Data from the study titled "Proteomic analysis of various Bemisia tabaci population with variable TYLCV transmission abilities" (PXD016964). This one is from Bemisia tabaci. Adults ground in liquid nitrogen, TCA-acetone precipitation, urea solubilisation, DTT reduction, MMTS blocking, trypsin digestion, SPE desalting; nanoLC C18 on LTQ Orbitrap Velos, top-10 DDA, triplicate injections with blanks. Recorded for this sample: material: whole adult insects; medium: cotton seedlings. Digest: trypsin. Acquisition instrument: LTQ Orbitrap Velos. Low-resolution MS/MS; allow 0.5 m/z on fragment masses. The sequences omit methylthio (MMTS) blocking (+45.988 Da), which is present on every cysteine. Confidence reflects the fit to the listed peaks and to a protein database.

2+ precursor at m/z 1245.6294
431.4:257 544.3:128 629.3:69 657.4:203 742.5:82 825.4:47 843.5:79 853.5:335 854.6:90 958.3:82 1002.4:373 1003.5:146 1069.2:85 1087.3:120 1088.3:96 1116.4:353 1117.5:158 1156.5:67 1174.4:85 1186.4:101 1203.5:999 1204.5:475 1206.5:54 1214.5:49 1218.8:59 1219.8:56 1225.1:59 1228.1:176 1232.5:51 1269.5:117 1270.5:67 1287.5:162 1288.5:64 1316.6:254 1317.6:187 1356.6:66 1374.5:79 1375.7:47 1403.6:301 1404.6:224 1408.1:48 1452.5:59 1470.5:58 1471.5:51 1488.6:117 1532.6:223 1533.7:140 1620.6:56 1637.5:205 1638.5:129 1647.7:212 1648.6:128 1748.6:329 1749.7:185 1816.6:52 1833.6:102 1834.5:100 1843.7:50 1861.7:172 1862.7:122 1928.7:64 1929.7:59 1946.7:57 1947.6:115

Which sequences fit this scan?
1. AELDSLLTDESLSNCPVLILGNK - secure, 99%

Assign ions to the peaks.
y(6) (657.4), y(8) (853.5), y(9) (1002.4), y(10) (1116.4), y(11) (1203.5), y(12) (1316.6), y(13) (1403.6), y(14) (1532.6), y(15) (1647.7), y(16) (1748.6), y(17) (1861.7), b(6) (629.3), b(8) (843.5), b(9) (958.3), b(10) (1087.3), b(11) (1174.4), b(12) (1287.5), b(13) (1374.5), b(14) (1488.6), b(15) (1637.5), b(17) (1833.6), b(18) (1946.7), y(11)-NH3 (1186.4), y(17)-H2O (1843.7), b(8)-H2O (825.4), b(10)-H2O (1069.2), b(11)-H2O (1156.5), b(12)-H2O (1269.5), b(13)-H2O (1356.6), b(14)-H2O (1470.5), b(15)-NH3 (1620.6), b(17)-NH3 (1816.6), b(18)-H2O (1928.7), y(8) iso1 (854.6), y(9) iso1 (1003.5), b(10) iso1 (1088.3), y(10) iso1 (1117.5), y(11) iso1 (1204.5), b(12)-H2O iso1 (1270.5), b(12) iso1 (1288.5), y(12) iso1 (1317.6), b(13) iso1 (1375.7), y(13) iso1 (1404.6), y(14) iso1 (1533.7), b(15) iso1 (1638.5), y(15) iso1 (1648.6), y(16) iso1 (1749.7), b(17) iso1 (1834.5), y(17) iso1 (1862.7)

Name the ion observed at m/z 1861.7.
The peak at m/z 1861.7 comes from y(17), that is, the last 17 residues (LTDESLSNCPVLILGNK), charge 1+.

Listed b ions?
b6, b8, b9, b10, b11, b12, b13, b14, b15, b17 and b18.

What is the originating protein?
small monomeric GTPase (BEMITA_LOCUS13831, A0A9P0F7U3), residues 108 to 130.